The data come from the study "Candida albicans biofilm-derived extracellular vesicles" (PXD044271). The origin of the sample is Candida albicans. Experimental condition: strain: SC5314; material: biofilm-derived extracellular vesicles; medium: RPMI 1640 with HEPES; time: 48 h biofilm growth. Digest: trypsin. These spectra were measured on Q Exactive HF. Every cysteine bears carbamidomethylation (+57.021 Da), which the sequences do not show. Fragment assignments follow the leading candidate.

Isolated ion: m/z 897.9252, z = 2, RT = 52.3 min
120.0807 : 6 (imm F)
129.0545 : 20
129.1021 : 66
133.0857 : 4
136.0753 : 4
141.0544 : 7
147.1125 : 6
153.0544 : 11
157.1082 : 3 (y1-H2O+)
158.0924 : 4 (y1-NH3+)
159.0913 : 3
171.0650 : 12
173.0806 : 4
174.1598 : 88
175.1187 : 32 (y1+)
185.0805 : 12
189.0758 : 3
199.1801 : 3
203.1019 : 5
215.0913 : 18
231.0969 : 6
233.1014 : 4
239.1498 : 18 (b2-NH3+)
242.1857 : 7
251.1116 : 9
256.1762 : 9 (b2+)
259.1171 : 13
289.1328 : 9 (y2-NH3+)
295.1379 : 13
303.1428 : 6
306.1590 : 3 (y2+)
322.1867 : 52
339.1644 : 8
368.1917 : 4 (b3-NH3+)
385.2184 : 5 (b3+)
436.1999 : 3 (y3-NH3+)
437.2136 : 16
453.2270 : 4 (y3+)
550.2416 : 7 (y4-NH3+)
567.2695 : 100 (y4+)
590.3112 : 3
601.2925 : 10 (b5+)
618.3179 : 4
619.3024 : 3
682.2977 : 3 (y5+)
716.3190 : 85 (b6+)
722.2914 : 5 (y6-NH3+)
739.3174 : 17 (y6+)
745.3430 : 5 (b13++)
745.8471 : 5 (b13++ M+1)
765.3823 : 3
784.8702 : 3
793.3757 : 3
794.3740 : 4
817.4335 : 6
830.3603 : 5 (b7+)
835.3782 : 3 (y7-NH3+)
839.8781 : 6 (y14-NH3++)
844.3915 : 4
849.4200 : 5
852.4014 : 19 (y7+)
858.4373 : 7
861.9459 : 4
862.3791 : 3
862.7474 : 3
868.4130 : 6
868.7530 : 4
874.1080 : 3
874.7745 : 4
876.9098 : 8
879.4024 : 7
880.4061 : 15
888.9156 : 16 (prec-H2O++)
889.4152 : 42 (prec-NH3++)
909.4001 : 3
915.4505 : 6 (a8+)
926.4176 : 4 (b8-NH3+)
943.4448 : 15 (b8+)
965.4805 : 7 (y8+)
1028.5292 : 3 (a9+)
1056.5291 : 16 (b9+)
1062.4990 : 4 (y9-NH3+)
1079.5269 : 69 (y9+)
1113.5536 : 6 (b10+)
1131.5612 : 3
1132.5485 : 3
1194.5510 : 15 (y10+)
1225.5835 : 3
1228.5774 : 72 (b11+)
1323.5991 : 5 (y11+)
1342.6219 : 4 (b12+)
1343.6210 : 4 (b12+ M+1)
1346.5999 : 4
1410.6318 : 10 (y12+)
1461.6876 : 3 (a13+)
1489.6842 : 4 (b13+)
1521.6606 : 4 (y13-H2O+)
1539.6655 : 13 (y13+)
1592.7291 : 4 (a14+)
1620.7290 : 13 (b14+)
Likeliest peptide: VRESEDNILGDNFMR - confident, 99%
Modified residues: none
Chemical formula: C74H119N23O27S
Share of listed intensity explained: 58%
Order taken from the database: V1-R2